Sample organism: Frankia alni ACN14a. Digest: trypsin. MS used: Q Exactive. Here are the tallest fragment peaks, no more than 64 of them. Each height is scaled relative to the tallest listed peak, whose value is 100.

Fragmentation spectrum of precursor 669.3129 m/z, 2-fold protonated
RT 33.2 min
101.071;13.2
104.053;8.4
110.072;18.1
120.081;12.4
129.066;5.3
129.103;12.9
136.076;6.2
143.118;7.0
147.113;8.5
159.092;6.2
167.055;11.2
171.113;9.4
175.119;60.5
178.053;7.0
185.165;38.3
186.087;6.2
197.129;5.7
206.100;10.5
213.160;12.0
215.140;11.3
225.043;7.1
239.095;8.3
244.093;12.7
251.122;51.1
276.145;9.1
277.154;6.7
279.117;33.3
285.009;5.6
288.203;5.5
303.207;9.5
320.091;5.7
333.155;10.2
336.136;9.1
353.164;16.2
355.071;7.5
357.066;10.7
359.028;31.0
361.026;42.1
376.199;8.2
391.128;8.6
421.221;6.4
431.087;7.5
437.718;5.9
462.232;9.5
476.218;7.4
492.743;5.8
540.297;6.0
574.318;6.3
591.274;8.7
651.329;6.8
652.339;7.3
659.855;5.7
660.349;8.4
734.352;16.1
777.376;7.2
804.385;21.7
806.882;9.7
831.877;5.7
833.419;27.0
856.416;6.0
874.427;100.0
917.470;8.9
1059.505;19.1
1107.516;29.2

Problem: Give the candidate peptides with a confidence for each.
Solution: MFGQPSVETADR [near certain]

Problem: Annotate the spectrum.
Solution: [(874.427, "y8+"), (175.119, "y1+"), (251.122, "a2+"), (279.117, "b2+"), (1059.505, "y10+"), (101.071, "Q immonium"), (120.081, "F immonium"), (333.155, "int(FGQ)"), (462.232, "y4+"), (336.136, "b3+"), (591.274, "y5+"), (104.053, "M immonium"), (777.376, "y7+"), (856.416, "y8-H2O+"), (437.718, "y8++"), (492.743, "y9-H2O++")]

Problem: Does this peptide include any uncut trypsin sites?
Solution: No site was missed.

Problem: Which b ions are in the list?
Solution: b2 and b3.